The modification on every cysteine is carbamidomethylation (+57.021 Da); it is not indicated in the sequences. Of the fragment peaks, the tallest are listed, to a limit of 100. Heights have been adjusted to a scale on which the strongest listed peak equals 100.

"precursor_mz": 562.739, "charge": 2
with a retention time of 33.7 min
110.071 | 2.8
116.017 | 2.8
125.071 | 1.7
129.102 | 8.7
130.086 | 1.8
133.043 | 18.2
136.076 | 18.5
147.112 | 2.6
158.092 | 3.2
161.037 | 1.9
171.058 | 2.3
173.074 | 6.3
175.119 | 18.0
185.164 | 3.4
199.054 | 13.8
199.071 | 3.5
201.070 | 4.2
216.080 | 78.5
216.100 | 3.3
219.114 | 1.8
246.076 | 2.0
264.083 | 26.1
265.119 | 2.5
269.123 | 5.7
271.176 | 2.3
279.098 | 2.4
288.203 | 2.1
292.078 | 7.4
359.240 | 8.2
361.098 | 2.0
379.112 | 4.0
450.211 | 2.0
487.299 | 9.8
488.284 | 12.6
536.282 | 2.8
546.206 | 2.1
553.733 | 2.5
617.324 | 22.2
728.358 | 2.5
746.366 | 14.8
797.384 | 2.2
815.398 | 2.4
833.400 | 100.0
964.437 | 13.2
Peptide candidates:
  CMSEEEAIR: 99%
Molecular formula: C43H73N13O18S2; Cleavages seen: 8 of 8; Stretches of unproven order: none
Interpreted peaks: 133.04: a1 | 158.09: y1-NH3 | 175.12: y1 | 264.08: a2 | 271.18: y2-NH3 | 288.20: y2 | 292.08: b2 | 359.24: y3 | 361.10: b3-H2O | 379.11: b3 | 488.28: y4 | 553.73: precursor-H2O(2+) | 617.32: y5 | 728.36: y6-H2O | 746.37: y6 | 815.40: y7-H2O | 833.40: y7 | 964.44: y8

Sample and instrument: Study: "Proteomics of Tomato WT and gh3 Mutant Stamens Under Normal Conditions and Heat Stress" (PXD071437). The sample comes from Solanum lycopersicum. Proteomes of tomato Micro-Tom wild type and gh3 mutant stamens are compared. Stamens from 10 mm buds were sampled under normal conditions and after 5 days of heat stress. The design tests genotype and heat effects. The digesting enzyme was trypsin. The instrument in this experiment was Q Exactive.